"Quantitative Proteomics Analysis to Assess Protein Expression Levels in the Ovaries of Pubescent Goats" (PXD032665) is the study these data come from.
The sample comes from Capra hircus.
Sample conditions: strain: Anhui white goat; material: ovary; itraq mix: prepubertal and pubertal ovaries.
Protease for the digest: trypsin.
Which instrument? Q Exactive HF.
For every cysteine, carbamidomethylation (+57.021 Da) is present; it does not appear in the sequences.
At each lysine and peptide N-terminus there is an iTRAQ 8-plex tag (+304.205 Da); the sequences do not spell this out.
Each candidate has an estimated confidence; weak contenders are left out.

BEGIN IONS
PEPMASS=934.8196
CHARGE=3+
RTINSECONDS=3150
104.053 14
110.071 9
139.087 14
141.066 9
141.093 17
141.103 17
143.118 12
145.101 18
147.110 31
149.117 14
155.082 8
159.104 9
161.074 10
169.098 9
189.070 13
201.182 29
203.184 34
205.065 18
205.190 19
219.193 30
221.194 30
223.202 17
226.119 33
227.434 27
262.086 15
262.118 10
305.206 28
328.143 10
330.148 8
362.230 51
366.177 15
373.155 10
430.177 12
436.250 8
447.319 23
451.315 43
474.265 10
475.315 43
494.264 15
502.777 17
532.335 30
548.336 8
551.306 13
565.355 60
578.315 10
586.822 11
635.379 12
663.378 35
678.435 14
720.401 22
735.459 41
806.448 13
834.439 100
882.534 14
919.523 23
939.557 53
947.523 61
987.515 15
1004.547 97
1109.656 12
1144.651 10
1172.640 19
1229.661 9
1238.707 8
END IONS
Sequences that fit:
1. GIGMGNLGPAGMGM[+15.9949]EGIGFGINK	tentative
2. GIGMGNLGPAGM[+15.9949]GMEGIGFGINK	tentative
Localization is not certain.
What each peak is for the first candidate: 451.32 y1 | 565.36 y2 | 678.44 y3 | 735.46 y4 | 882.53 y5 | 939.56 y6 | 1109.66 y8 | 1238.71 y9 | 362.23 b1 | 475.32 b2 | 532.34 b3 | 663.38 b4 | 720.40 b5 | 834.44 b6 | 947.52 b7 | 1004.55 b8 | 1172.64 b10 | 1229.66 b11 | 548.34 y2-NH3 | 987.52 b8-NH3 | 447.32 a2 | 635.38 a4 | 806.45 a6 | 919.52 a7 | 155.08 int GP | 161.07 int GM-CO | 169.10 int PA | 189.07 int GM | 205.07 int GM[+15.9949] | 226.12 int GPA | 262.12 int GFG | 104.05 imm. M